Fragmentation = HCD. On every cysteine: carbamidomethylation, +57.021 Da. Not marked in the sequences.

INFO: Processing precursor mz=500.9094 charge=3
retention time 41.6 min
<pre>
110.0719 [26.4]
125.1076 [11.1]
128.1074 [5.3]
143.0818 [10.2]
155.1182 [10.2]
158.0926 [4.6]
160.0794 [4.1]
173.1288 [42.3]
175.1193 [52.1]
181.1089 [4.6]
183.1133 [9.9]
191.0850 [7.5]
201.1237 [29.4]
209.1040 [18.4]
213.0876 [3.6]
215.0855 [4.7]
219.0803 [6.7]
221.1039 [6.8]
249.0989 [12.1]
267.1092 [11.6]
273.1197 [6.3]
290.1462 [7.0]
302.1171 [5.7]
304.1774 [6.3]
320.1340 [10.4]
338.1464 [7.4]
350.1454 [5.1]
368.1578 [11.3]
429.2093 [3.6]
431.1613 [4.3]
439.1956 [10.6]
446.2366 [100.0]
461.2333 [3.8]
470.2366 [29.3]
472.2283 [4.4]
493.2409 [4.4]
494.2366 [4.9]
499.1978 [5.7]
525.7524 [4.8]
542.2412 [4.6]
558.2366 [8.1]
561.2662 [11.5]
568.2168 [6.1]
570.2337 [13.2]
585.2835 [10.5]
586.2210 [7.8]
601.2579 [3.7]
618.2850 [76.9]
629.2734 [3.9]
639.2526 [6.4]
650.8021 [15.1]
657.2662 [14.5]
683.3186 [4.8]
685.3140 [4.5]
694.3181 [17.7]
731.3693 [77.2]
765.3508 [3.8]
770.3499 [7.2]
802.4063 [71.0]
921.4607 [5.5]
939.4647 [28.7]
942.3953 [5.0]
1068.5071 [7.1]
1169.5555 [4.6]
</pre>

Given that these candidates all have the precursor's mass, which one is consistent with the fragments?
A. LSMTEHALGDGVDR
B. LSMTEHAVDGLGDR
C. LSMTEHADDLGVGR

Choice A (LSMTEHALGDGVDR).

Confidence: 99%
Annotated peaks: y1 at 175.1193 | y2 at 290.1462 | y4 at 446.2366 | y5 at 561.2662 | y6 at 618.2850 | y7 at 731.3693 | y8 at 802.4063 | y9 at 939.4647 | y9++ at 470.2366 | y10 at 1068.5071 | y11 at 1169.5555 | y11++ at 585.2835 | y12++ at 650.8021 | y13++ at 694.3181 | b2 at 201.1237 | b7 at 770.3499 | y1-NH3 at 158.0926 | y2-NH3 at 273.1197 | y4-NH3 at 429.2093 | y6-NH3 at 601.2579 | y9-H2O at 921.4607 | y9-H2O++ at 461.2333 | y10-H2O++ at 525.7524 | y13-H2O++ at 685.3140 | b2-H2O at 183.1133 | a2 at 173.1288 | internal HA-CO at 181.1089 | internal SM-CO at 191.0850 | internal HA at 209.1040 | internal SM at 219.0803 | internal EH-H2O at 249.0989 | internal EH at 267.1092 | internal EHA-H2O at 320.1340 | internal EHA at 338.1464 | internal TEH-H2O at 350.1454 | internal TEH at 368.1578 | internal TEHA at 439.1956 | internal MTEH at 499.1978 | H immonium at 110.0719